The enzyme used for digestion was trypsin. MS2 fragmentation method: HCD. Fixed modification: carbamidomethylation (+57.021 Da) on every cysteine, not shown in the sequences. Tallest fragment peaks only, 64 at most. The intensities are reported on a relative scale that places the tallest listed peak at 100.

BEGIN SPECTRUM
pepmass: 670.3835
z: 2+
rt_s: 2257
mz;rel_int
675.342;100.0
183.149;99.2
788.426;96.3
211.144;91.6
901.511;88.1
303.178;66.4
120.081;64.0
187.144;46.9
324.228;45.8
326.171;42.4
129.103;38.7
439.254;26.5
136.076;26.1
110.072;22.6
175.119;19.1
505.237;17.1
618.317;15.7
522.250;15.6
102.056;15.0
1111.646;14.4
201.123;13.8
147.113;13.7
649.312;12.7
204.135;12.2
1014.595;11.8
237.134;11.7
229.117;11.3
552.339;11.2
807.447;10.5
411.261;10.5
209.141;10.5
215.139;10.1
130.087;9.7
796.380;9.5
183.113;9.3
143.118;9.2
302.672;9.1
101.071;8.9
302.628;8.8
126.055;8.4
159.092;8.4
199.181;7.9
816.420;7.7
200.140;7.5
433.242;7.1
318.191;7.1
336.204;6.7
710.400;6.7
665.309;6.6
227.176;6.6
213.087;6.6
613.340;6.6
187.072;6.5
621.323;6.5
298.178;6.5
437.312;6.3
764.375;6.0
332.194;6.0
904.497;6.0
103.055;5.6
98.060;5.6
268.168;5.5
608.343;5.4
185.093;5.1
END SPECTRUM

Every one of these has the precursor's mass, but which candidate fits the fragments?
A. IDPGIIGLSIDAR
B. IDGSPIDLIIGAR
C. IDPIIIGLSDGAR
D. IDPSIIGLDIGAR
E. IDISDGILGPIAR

Which one? C, IDPIIIGLSDGAR. The b and y ion matches total 5 for A, 4 for B, 13 for C, 6 for D and 3 for E.

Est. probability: 0.99
Fragment matches: y1+ (175.119) | internal PI-CO (183.149) | internal DP-CO (185.093) | internal II-CO (199.181) | a2+ (201.123) | internal PI (211.144) | internal DP (213.087) | internal II (227.176) | b2+ (229.117) | a3+ (298.178) | y3+ (303.178) | internal PII (324.228) | b3+ (326.171) | a4+ (411.261) | internal PIII (437.312) | b4+ (439.254) | y5+ (505.237) | b5+ (552.339) | y6+ (618.317) | y7+ (675.342) | y8+ (788.426) | y9+ (901.511) | y10+ (1014.595) | y11+ (1111.646)